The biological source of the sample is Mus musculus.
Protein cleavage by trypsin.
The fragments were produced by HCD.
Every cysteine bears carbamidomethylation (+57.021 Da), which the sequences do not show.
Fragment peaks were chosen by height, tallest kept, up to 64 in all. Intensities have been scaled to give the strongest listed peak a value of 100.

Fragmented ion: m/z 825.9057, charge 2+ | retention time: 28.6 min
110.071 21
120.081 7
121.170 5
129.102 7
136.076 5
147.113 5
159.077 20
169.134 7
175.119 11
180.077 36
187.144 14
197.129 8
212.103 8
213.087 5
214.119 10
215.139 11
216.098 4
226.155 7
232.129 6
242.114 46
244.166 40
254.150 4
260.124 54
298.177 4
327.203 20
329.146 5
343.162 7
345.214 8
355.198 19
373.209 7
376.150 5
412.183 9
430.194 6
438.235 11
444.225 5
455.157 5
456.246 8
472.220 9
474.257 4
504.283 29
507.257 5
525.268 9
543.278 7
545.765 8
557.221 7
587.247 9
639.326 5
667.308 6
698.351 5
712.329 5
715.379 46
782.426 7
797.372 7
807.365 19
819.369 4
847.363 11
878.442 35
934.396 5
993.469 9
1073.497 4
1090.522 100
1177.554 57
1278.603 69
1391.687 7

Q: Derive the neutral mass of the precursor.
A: 1649.797 Da, the result of (m/z minus 1.00728) times 2.

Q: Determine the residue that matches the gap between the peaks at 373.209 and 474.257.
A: The peaks are 101.048 apart, matching threonine (T) with residue mass 101.048.

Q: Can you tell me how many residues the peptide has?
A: 15 residues long.

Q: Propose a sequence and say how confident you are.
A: TGTITSPDYPNPYPK
P(correct): 0.99

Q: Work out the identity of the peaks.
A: y1-H2O 129.102, imm(Y) 136.076, y1 147.113, b2 159.077, internal-TI-CO 187.144, internal-TI-H2O 197.129, internal-PN 212.103, internal-PD 213.087, internal-TI 215.139, y2-H2O 226.155, a3 232.129, b3-H2O 242.114, y2 244.166, b3 260.124, a4 345.214, b4-H2O 355.198, b4 373.209, internal-PDY 376.150, b5-H2O 456.246, internal-YPNP 472.220, b5 474.257, y4 504.283, b6-H2O 543.278, y9++ 545.765, internal-PDYPN 587.247, y6-NH3 698.351, y6 715.379, y7 878.442, y8 993.469, y9-NH3 1073.497, y9 1090.522, y10 1177.554, y11 1278.603, y12 1391.687

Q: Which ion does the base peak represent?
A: Assignment for m/z 1090.522: y9, i.e. the last 9 residues (PDYPNPYPK), charge 1+.